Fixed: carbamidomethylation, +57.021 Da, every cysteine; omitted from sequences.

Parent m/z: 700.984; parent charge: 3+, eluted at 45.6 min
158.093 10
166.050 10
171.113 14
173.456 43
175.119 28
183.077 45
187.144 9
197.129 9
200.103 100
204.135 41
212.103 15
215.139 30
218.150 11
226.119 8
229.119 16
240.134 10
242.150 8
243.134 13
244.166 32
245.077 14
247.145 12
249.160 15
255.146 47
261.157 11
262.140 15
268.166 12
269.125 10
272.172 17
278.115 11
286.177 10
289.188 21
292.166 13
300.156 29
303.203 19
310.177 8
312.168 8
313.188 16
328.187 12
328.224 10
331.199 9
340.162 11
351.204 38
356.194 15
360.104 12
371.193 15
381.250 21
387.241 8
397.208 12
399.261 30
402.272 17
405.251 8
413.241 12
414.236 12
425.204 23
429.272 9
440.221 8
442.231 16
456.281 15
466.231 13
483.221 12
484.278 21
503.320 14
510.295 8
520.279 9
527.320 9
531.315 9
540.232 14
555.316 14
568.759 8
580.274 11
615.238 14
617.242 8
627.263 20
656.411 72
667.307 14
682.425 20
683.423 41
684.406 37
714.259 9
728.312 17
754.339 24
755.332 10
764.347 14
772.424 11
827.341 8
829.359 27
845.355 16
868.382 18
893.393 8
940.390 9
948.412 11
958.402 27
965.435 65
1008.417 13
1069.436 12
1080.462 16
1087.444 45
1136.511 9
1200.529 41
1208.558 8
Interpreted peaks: 204.14 y2 +GK, 351.20 y3 +F, 466.23 y4 +D, 580.27 y5 +N, 667.31 y6 +S, 754.34 y7 +S, 868.38 y8 +N, 965.44 y9 +P, 483.22 y9 2+, 1080.46 y10 +D, 1208.56 y11 +K, 292.17 b2 +KY, 405.25 b3 +L, 520.28 b4 +D, 764.35 b6 +ED, 893.39 b7 +E, 1136.51 b9 +KD, 568.76 b9 2+, 948.41 y9-NH3, 387.24 b3-H2O
Rank 1: KYLDEDEKDPNSSNDFGK
Certainty: 99%
Modified residues: none
Calculated monoisotopic mass: 2099.9284 Da
Explained intensity: 19%
Bond coverage: 14 of 17
Source protein: Glucose-1-phosphate adenylyltransferase (glgC, Q8RF63)
Location: 207-224
Measured neutral mass: 2099.930 Da
Order taken from the database: K1-Y2, E5-D6, G17-K18

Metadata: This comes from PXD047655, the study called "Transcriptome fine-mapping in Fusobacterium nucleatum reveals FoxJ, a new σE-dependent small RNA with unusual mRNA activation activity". The specimen is from Fusobacterium nucleatum subsp. nucleatum ATCC 23726. Experimental condition: strain: ATCC 23726; material: cells; genome: NZ_CP028109.1. The digesting enzyme was trypsin. Acquisition: HCD on Orbitrap Fusion.